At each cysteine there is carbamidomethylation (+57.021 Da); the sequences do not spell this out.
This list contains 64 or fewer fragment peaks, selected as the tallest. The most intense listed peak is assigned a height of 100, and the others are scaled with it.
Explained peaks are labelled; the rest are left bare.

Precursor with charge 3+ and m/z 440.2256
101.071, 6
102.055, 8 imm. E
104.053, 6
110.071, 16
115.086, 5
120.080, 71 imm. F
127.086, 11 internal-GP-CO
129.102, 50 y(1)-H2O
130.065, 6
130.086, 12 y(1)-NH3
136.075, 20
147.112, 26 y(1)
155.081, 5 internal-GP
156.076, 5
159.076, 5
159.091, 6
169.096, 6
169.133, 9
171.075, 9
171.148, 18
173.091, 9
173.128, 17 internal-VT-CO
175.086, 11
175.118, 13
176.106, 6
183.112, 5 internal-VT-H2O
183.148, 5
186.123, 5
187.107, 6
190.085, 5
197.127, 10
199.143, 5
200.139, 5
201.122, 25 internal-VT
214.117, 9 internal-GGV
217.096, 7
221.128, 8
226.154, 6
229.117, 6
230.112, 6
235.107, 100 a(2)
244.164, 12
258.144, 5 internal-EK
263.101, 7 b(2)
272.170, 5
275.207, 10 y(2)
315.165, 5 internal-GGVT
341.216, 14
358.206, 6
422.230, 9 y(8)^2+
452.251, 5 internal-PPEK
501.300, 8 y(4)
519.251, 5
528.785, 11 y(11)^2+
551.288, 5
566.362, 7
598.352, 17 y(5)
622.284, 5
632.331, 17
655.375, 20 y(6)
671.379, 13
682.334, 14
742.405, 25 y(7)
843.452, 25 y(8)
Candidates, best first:
* DFGGVTSGPPEKK, probability 99%
Modified residues: none; Mass error: -1.1 ppm; Matched intensity: 59%; Bond coverage: 8 of 12; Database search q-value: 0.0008; Protein: Very long-chain specific acyl-CoA dehydrogenase, mitochondrial (LOC116295518, A0A6P8HV19); Position in protein: 269-281; Neutral mass: 1317.655 Da; Order not fixed by the main ion series: D1-F2, G3-V5, P10-E11

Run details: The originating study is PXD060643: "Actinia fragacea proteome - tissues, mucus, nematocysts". The sample originates from Actinia fragacea. Recorded for this sample: extract: SDT buffer protein extract, trypsin digest. The proteins were cleaved with trypsin. Mass spectrometer Q Exactive HF, fragmentation HCD.